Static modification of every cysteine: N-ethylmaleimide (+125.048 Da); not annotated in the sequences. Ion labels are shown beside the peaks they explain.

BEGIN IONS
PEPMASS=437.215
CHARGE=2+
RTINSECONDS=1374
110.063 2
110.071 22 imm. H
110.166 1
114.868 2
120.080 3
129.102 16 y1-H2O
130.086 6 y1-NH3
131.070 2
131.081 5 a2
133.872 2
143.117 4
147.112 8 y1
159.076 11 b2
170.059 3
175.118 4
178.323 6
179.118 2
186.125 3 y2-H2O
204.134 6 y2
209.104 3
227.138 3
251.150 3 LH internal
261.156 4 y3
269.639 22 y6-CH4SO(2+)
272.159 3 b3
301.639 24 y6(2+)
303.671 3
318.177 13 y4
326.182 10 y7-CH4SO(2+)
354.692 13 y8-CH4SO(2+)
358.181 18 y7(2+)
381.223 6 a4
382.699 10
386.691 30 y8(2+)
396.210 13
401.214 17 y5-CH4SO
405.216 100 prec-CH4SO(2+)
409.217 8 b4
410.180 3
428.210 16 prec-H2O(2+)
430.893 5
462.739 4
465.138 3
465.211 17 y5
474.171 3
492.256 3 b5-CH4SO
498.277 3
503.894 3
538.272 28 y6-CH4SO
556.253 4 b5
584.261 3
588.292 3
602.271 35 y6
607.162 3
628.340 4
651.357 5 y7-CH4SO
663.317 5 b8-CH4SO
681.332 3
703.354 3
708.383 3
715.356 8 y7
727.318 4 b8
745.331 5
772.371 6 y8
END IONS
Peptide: TGLHM[Oxidation]GGGK
Posterior probability: 0.99
Modified residues: oxidation on M5; Theoretical neutral mass: 872.4174 Da; Matched intensity: 81%; Neutral mass: 872.415 Da; Specificity: one end was not made by the enzyme; Order not shown by the fragments: none

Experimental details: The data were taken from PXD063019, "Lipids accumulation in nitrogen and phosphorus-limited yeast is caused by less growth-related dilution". Species listed for the study: Yarrowia lipolytica and Rhodotorula toruloides. Recorded for this sample: strain: IFO0880; material: cells; method: label-free data-dependent acquisition, Orbitrap Fusion Lumos. Peptides were generated by digestion with trypsin. Fragmented by HCD.